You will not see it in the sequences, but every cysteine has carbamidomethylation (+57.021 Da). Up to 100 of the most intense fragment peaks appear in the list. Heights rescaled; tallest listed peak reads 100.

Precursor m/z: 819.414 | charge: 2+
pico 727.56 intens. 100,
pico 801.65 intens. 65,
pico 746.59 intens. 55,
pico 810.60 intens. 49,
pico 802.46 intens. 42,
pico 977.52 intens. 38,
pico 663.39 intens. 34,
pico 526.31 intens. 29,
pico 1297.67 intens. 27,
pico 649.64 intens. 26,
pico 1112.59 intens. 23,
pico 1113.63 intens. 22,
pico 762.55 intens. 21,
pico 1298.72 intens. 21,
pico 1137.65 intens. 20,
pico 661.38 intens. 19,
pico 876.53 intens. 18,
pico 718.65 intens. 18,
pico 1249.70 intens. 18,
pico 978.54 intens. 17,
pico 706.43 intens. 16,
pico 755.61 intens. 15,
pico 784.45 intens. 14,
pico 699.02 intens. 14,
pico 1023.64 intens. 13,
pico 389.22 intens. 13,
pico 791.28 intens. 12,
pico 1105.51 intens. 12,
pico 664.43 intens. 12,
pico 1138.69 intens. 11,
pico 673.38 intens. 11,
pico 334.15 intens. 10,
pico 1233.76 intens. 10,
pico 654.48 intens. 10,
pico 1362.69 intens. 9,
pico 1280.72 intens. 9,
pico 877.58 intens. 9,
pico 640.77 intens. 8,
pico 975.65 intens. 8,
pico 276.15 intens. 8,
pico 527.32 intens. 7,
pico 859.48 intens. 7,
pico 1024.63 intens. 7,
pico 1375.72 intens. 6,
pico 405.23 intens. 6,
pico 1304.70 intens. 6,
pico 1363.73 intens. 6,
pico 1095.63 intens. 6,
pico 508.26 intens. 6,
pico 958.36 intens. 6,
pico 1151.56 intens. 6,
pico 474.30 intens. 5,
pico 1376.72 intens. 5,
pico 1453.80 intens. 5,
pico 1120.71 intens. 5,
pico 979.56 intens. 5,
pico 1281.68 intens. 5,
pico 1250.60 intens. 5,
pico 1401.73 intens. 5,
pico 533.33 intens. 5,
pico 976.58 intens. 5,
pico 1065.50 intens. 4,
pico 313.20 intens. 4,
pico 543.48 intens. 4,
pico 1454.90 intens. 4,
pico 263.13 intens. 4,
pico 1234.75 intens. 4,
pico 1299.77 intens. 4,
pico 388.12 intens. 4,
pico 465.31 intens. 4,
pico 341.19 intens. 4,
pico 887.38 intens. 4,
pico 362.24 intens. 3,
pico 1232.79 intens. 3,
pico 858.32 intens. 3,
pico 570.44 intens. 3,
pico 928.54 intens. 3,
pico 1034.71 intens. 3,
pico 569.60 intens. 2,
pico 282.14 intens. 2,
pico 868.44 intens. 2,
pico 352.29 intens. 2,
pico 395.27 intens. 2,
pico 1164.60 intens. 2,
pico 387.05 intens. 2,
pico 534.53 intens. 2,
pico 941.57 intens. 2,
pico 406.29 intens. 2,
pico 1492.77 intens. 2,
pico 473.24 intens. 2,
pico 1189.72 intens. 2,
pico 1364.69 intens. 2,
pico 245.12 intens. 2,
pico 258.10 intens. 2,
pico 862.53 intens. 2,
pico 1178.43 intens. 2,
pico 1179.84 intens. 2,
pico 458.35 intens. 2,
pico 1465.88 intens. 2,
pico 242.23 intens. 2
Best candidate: AIGVCNFNVHHLEK
Confidence: about even
Not ruled out: AIGVCNFNVHHIEK (about even)
The I/L forms fit the peaks equally well.
Neutral mass: 1636.813 Da
Fragment matches for the leading candidate: 242.23 is b3; 276.15 is y2; 313.20 is a4; 341.19 is b4; 389.22 is y3; 508.26 is y4-H2O; 526.31 is y4; 527.32 is y4+i; 649.64 is y10^2; 663.39 is y5; 664.43 is y5+i; 699.02 is y11^2; 718.65 is y12-H2O^2; 727.56 is y12^2; 746.59 is b13^2; 762.55 is y6; 810.60 is prec-H2O^2; 876.53 is y7; 877.58 is y7+i; 975.65 is b9; 976.58 is b9+i; 1023.64 is y8; 1024.63 is y8+i; 1095.63 is b10-NH3; 1112.59 is b10; 1120.71 is y9-NH3; 1137.65 is y9; 1138.69 is y9+i; 1249.70 is b11; 1250.60 is b11+i; 1280.72 is y10-NH3; 1281.68 is y10-NH3+i; 1297.67 is y10; 1298.72 is y10+i; 1362.69 is b12; 1363.73 is b12+i; 1453.80 is y12; 1454.90 is y12+i

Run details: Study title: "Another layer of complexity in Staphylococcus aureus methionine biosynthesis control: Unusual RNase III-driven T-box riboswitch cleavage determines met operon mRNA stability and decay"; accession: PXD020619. The sample analysed here came from Staphylococcus aureus subsp. aureus str. Newman. The sample: strain: Newman; material: cells; medium: chemically defined medium without methionine; treatment: methionine addition after methionine deprivation; dose: 10 mM methionine. enzyme=trypsin. Fragment masses are of low resolution, good to about 0.5 m/z.